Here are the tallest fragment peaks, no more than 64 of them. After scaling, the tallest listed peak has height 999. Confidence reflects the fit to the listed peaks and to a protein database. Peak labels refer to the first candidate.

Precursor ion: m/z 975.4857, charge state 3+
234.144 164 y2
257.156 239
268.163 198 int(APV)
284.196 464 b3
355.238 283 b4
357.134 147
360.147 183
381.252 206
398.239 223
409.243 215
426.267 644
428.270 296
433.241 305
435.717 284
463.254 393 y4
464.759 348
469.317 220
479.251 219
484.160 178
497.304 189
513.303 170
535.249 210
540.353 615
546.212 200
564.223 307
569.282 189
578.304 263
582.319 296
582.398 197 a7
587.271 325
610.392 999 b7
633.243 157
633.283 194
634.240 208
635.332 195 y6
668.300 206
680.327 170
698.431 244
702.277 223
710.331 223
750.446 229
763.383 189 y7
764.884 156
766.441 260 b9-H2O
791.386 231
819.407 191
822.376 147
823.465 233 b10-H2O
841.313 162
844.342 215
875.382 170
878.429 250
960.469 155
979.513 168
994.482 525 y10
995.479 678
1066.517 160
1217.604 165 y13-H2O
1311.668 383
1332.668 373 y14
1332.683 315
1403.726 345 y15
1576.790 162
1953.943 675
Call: VLAALAASSGSSSASSSSAPVAASSGQATTQSK (confidence 90%)
Modified residues: none
Calculated monoisotopic mass: 2923.4371 Da
Mass error: -0.6 ppm
Bond coverage: 10 of 32
From protein: E3 ubiquitin-protein ligase UBR4 (UBR4, Q5T4S7)
Residues the ladder does not order: V1-A3, L5-A7, S8-S18, P20-A23, S24-G26, A28-T29, T30-Q31, S32-K33

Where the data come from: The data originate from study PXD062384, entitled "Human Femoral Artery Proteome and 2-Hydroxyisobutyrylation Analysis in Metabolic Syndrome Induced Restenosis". Species of origin: Homo sapiens. The digestion used trypsin. The instrument in this experiment was timsTOF Pro. Processing: isotope clusters collapsed and converted to charge 1; other peaks left as measured.